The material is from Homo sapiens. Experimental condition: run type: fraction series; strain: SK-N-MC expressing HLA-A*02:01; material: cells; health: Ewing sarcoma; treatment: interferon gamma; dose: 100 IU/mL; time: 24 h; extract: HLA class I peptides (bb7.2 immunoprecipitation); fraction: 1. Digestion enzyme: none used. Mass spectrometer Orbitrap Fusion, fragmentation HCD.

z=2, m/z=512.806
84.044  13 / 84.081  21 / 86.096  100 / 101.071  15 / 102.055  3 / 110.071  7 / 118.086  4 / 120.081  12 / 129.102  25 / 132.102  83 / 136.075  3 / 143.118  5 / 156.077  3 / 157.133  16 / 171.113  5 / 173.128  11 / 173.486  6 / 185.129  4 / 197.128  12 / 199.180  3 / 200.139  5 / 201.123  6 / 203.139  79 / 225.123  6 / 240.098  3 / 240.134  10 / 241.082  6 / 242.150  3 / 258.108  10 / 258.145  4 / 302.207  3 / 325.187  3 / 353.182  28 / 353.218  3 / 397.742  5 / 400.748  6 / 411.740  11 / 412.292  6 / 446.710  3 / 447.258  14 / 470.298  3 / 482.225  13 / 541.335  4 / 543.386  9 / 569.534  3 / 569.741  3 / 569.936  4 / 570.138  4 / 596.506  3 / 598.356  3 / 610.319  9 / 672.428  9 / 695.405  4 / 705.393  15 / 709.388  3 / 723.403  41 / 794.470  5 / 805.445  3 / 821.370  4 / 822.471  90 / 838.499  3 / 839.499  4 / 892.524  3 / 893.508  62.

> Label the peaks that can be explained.
y1 = 132.102 | y2 = 203.139 | y3 = 302.207 | y5 = 543.386 | y6 = 672.428 | y7^2 = 400.748 | b2 = 225.123 | b3 = 353.182 | b4 = 482.225 | b5 = 610.319 | b6 = 723.403 | b7 = 822.471 | b7^2 = 411.740 | b8 = 893.508 | b8^2 = 447.258 | y2-H2O = 185.129 | b6-H2O = 705.393 | b7-NH3 = 805.445 | a1 = 84.044 | a2 = 197.128 | a3 = 325.187 | a6 = 695.405 | internal VA-CO = 143.118 | internal VA = 171.113 | internal QE-H2O = 240.098 | internal EK-H2O = 240.134 | internal LQ = 242.150 | internal QE = 258.108 | internal EK = 258.145 | internal KLVA = 412.292 | internal EKLV = 470.298 | imm K-NH3 = 84.081 | imm L/I = 86.096 | imm Q = 101.071 | imm E = 102.055

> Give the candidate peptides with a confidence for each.
[Gln->pyro-Glu]-QLQEKLVAL
Assignment confidence: 99%